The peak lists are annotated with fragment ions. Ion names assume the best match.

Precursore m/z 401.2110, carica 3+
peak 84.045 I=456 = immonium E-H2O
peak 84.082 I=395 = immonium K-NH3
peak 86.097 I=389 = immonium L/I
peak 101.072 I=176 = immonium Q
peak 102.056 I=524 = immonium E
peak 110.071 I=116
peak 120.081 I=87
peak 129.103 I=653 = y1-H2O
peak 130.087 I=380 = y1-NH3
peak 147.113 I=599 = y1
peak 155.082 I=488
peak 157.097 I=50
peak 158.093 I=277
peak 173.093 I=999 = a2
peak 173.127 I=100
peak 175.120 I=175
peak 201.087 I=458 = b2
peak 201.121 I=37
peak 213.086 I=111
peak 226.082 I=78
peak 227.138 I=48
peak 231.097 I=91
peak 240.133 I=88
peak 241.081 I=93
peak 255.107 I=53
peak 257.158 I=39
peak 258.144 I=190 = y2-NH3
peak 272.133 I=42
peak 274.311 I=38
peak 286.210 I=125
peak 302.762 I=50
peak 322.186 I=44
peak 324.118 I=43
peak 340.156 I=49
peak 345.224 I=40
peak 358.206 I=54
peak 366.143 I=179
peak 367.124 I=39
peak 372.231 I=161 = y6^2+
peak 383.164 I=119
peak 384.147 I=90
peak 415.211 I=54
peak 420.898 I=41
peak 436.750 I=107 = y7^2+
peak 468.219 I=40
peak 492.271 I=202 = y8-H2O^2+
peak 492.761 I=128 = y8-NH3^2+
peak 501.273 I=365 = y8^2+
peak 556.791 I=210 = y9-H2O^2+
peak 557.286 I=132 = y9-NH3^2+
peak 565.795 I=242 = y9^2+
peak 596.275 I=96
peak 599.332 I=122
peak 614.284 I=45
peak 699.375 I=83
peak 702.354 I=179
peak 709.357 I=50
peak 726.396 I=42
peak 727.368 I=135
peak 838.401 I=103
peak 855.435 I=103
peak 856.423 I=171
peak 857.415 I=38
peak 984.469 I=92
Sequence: AEEEARQLQK, 99%
Modified residues: none
Theoretical neutral mass: 1200.6099 Da
Share of listed intensity explained: 61%
Cleavages seen: 5 of 9
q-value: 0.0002
Precursor neutral mass: 1200.611 Da

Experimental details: Material from Drosophila melanogaster was analysed. The study examines how the CELF family RNA-binding protein Bruno 1 (Bru1) controls myofibril assembly, growth and maturation and a developmental splicing transition in Drosophila indirect flight muscle. Whole-proteome label-free mass spectrometry compared control (w1118) and bru1 mutant (bru1M2) flight muscle at 72 h after puparium formation and in 1-day adults, with 4 biological replicates per genotype, alongside mRNA-Seq. Conditions of this sample: material: flight muscle. Proteolysis: trypsin. Setup: Q Exactive HF, HCD.